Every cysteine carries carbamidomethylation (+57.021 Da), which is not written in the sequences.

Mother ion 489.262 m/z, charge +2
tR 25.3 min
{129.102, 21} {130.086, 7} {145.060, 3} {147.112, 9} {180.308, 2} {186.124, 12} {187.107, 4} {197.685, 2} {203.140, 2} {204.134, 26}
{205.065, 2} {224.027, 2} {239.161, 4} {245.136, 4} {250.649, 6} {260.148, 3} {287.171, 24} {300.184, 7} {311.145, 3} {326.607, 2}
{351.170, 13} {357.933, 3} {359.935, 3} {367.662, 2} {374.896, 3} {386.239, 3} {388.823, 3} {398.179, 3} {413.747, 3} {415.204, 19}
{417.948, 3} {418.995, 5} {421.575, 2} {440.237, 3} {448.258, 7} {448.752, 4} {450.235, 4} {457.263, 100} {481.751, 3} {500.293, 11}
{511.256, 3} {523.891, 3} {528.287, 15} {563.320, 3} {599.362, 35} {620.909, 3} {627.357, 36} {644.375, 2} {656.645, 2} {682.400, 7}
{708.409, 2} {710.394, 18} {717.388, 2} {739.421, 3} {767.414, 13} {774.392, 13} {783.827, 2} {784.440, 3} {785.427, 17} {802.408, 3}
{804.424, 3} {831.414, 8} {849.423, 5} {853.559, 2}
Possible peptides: {"SGNRIVM(ox)GK": "almost certain"}
Molecular formula: C39H72N14O13S; Share of listed intensity explained: 74%; Bonds covered: 6 of 8; From protein: Kinesin-like protein KIF1C (KIF1C, O43896); Residues: 583-591; Observed mass: 976.509 Da; Stretches of unproven order: S1-G2, N3-R4
Peak assignments: 129.102 is y1-H2O, 130.086 is y1-NH3, 145.060 is b2, 147.112 is y1, 186.124 is y2-H2O, 187.107 is y2-NH3, 204.134 is y2, 287.171 is y3-CH4SO, 351.170 is y3, 386.239 is y4-CH4SO, 398.179 is b4-NH3, 415.204 is b4, 450.235 is y4, 457.263 is precursor-CH4SO^2+, 500.293 is a5, 511.256 is b5-NH3, 528.287 is b5, 563.320 is y5, 599.362 is a6, 627.357 is b6, 710.394 is b7-CH4SO, 767.414 is b8-CH4SO, 774.392 is b7, 831.414 is b8

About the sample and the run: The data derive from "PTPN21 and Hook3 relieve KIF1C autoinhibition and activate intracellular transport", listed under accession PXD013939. Sample origin: Homo sapiens. The sample: material: purified recombinant KIF1C-GFP; treatment: none (KIF1C alone); salt: 150 mM NaCl. Proteolysis was carried out with trypsin. The data come from Orbitrap Fusion.